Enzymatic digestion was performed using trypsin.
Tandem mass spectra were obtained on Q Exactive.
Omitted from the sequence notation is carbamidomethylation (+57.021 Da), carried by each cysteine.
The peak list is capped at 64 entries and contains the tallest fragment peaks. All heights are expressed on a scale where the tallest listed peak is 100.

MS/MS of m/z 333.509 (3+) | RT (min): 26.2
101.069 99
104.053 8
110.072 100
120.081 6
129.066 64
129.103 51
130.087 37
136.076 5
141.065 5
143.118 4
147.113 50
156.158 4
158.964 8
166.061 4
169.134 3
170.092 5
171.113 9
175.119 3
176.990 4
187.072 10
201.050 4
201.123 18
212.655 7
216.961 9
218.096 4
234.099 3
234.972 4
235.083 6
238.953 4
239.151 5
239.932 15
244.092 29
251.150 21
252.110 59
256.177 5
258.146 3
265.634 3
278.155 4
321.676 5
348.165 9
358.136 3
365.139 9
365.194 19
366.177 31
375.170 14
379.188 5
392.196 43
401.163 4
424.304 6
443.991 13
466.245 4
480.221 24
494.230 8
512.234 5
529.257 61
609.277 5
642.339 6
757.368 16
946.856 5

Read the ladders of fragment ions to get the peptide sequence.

The precursor appears at m/z 333.509 with charge 3+; its neutral mass is 997.505 Da.

y series (read from the C-terminus; start 19.018, water plus a proton):
y1 147.113: +128.095 = K
y2 278.155: +131.042 = M
y3 392.196: +114.041 = N
y4 529.257: +137.061 = H
y5 642.339: +113.082 = L/I
y6 757.368: +115.029 = D
Between the last y ion and the whole peptide (MH+): 241.14 = a gap that may be L/I + Q (this step gives no order)

Result: {241.14}DLHNMK, incomplete where a mass is shown. L = Leu or Ile.

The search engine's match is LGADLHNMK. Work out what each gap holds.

Gap 241.14 -> LGA (241.143)
Its calculated mass is 997.502 Da, and the precursor gives 997.505.

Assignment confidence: very high
Assigned peaks: 104.053 immonium M, 110.072 immonium H, 129.103 y1-H2O, 130.087 y1-NH3, 143.118 a2, 147.113 y1, 171.113 b2, 244.092 int. GAD, 278.155 y2, 321.676 y5++, 365.194 int. LHN, 366.177 int. DLH, 375.170 y3-NH3, 379.188 y6++, 392.196 y3, 480.221 int. DLHN, 512.234 y4-NH3, 529.257 y4, 642.339 y5, 757.368 y6